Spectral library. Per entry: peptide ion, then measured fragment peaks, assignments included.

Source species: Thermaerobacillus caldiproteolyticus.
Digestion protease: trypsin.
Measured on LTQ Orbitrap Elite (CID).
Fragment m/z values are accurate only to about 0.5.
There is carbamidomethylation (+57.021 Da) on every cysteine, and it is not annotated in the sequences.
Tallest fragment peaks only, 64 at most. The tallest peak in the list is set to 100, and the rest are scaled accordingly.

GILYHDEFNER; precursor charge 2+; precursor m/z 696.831
(227.0,4) | (228.1,3) | (239.1,5) | (246.1,4) | (249.1,4) | (261.3,3)
(284.1,15) "b3" | (289.3,3) | (298.0,4) | (301.1,14) | (326.3,4) | (401.1,3) "y3-NH3"
(418.2,5) "y3" | (419.2,7) "a4" | (420.2,3) | (447.2,5) "b4" | (451.1,4) | (472.2,10)
(473.8,48) "y7^2" | (529.3,3) | (530.3,4) | (537.9,7) | (546.5,5) | (555.3,45) "y8^2"
(556.2,15) | (565.2,21) "y4" | (566.3,6) | (584.2,26) "b5" | (585.2,8) "b5 isotope" | (592.3,5)
(603.4,4) | (611.9,69) "y9^2" | (617.4,4) | (653.3,4) | (659.5,5) | (661.4,4)
(664.7,4) | (666.4,6) | (668.4,6) "y10^2" | (669.4,3) | (674.6,9) | (676.3,15) "y5-H2O"
(677.3,7) | (678.4,11) | (679.4,20) | (680.4,5) | (681.4,3) | (687.1,9)
(688.2,15) | (740.5,4) | (809.3,85) "y6" | (810.3,29) | (828.4,6) "b7" | (929.4,3) "y7-NH3"
(946.4,100) "y7" | (947.4,33) "y7 isotope" | (948.2,3) | (975.4,5) "b8" | (1109.5,32) "y8" | (1110.5,16) "y8 isotope"
(1218.5,4) "b10" | (1219.7,4) "b10 isotope" | (1222.5,7) "y9" | (1223.6,3) "y9 isotope"
Estimated confidence: 99%

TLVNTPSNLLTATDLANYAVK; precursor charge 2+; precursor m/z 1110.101
(480.3,6) "y4" | (511.3,6) "b5-H2O" | (512.3,4) | (529.3,8) "b5" | (594.3,12) "y5" | (609.3,3) "b6-NH3"
(665.4,13) "y6" | (778.5,12) "y7" | (809.5,3) "b8-H2O" | (837.2,6) | (846.1,16) "y16^2" | (887.6,6) "y17-H2O^2"
(893.5,21) "y8" | (894.5,3) "y8 isotope" | (896.5,9) "y17^2" | (905.6,5) | (922.6,8) "b9-H2O" | (923.6,8) "b9-NH3"
(935.9,6) | (940.5,11) "b9" | (944.6,17) "y18-H2O^2" | (952.1,4) | (953.5,7) "y18^2" | (993.9,5)
(994.6,56) "y9" | (995.5,5) "y9 isotope" | (1003.1,9) "y19^2" | (1018.6,6) | (1019.6,3) | (1035.7,10) "b10-H2O"
(1036.7,10) "b10-NH3" | (1053.7,9) "b10" | (1065.6,43) "y10" | (1066.7,5) "y10 isotope" | (1092.6,16) | (1136.8,5) "b11-H2O"
(1148.7,3) "y11-H2O" | (1154.7,4) "b11" | (1166.7,77) "y11" | (1167.8,8) "y11 isotope" | (1190.7,3) | (1207.7,8) "b12-H2O"
(1208.7,4) | (1225.7,6) "b12" | (1261.8,3) "y12-H2O" | (1279.8,59) "y12" | (1280.9,6) "y12 isotope" | (1308.9,4) "b13-H2O"
(1326.8,4) "b13" | (1392.9,18) "y13" | (1441.8,3) "b14" | (1506.9,5) "y14" | (1536.9,3) "b15-H2O" | (1555.1,4)
(1594.0,6) "y15" | (1608.0,4) "b16-H2O" | (1626.0,4) "b16" | (1673.0,6) "y16-H2O" | (1673.9,3) | (1691.0,100) "y16"
(1692.0,11) "y16 isotope" | (1792.1,10) "y17" | (1903.1,4) "b18" | (1906.1,6) "y18"
Estimated confidence: 99%

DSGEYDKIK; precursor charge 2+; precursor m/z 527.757
(175.0,2) "a2" | (185.0,1) | (187.0,1) | (202.9,1) | (220.0,2) | (237.0,8)
(242.0,2) "b3-H2O" | (260.1,2) | (338.1,2) | (343.2,7) | (353.1,3) | (370.2,1)
(371.1,2) "b4-H2O" | (381.1,2) | (388.2,4) "y3" | (389.1,3) | (399.1,3) | (412.1,2)
(426.8,11) "y7^2" | (428.1,1) | (430.2,1) | (440.2,4) | (461.2,1) | (462.3,2)
(463.2,8) | (464.2,2) | (469.0,3) | (470.2,20) "y8^2" | (470.8,6) | (477.9,6)
(479.3,2) | (490.7,1) | (491.4,1) | (497.2,2) | (503.4,4) "y4" | (504.3,1) "y4 isotope"
(505.7,3) | (509.3,21) | (510.2,11) | (511.2,2) | (512.8,1) | (517.7,3)
(518.5,100) "parent-H2O^2" | (519.5,7) | (603.3,3) | (649.2,1) | (666.3,10) "y5" | (667.2,6)
(716.4,4) | (717.5,1) | (795.3,4) "b7" | (799.4,2) | (809.3,3) | (810.5,2)
(817.5,16) | (818.4,6) | (852.5,5) "y7" | (853.4,3) "y7 isotope" | (890.4,2) | (907.4,1)
(908.3,6) "b8" | (909.5,2) "b8 isotope" | (924.4,2) | (925.4,1)
Estimated confidence: 99%

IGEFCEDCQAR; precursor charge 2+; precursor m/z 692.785
(226.1,6) | (240.0,3) | (244.1,22) | (245.0,3) | (246.1,5) "y2" | (291.2,3)
(300.1,6) "b3" | (305.1,5) | (308.3,3) | (334.1,5) | (336.1,7) | (353.1,4)
(374.2,5) "y3" | (418.2,4) | (419.2,6) "a4" | (421.1,5) | (435.2,4) | (447.3,6) "b4"
(449.2,6) | (469.7,5) "y7^2" | (534.3,20) "y4" | (535.3,5) "y4 isotope" | (543.3,17) "y8^2" | (545.2,3)
(546.3,4) | (547.2,3) | (563.3,16) | (564.3,8) | (577.3,17) | (578.4,6)
(585.2,4) | (586.4,4) | (607.4,4) "b5" | (627.3,5) | (628.2,4) | (629.5,4)
(636.3,6) "y10^2" | (648.2,5) | (649.3,25) "y5" | (650.3,7) "y5 isotope" | (657.3,6) | (658.4,5)
(661.8,5) | (670.3,4) | (674.4,44) | (675.4,46) | (676.3,13) | (683.3,100) "parent-H2O^2"
(736.2,3) "b6" | (778.3,34) "y6" | (779.4,11) "y6 isotope" | (851.3,8) "b7" | (852.5,3) "b7 isotope" | (938.3,48) "y7"
(939.4,15) "y7 isotope" | (1031.4,4) | (1085.4,17) "y8" | (1086.4,7) "y8 isotope" | (1144.6,6) | (1145.6,5)
(1245.6,4) | (1246.6,3) | (1271.5,4) "y10" | (1272.5,3) "y10 isotope"
Estimated confidence: 99%

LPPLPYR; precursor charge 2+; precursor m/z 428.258
(183.1,16) "a2" | (184.1,1) | (211.1,24) "b2" | (212.0,2) | (308.1,1) | (323.3,11) "y5^2"
(323.9,1) | (341.0,3) | (371.9,50) "y6^2" | (418.8,1) | (421.3,3) "b4" | (435.3,5) "y3"
(534.2,3) | (548.4,1) "y4" | (645.5,100) "y5" | (646.4,31) "y5 isotope" | (647.3,2)
Estimated confidence: 99%

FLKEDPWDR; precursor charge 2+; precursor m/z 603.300
(233.1,6) "a2" | (235.1,4) | (254.3,5) | (261.2,3) "b2" | (263.1,4) | (373.2,8)
(389.3,5) "b3" | (403.2,100) | (404.2,4) | (454.3,9) | (465.0,9) | (471.3,3)
(473.4,48) "y7^2" | (474.4,4) | (475.2,3) | (479.8,11) | (486.3,5) | (489.2,13)
(500.3,3) "b4-H2O" | (502.6,6) | (511.6,6) | (518.3,11) "b4" | (529.7,10) "y8^2" | (536.3,3)
(545.8,7) | (558.1,4) | (559.4,4) | (560.4,3) | (571.3,8) | (572.4,3)
(573.3,90) "y4" | (574.3,28) "y4 isotope" | (580.5,4) | (581.2,3) | (581.9,4) | (584.4,7)
(585.1,11) | (585.7,30) | (588.3,3) | (594.2,44) "parent-H2O^2" | (633.4,43) "b5" | (634.4,12) "b5 isotope"
(688.4,20) "y5" | (689.5,6) "y5 isotope" | (723.4,4) | (789.5,3) | (790.4,3) | (799.5,3)
(812.4,4) | (813.4,5) | (817.4,31) "y6" | (818.4,13) "y6 isotope" | (819.7,3) | (822.8,4)
(893.4,4) | (941.4,4) | (942.5,9) | (945.5,18) "y7" | (946.5,8) "y7 isotope" | (976.6,6)
(977.6,12) | (1029.5,3) | (1031.5,8) "b8" | (1032.5,4) "b8 isotope"
Estimated confidence: 99%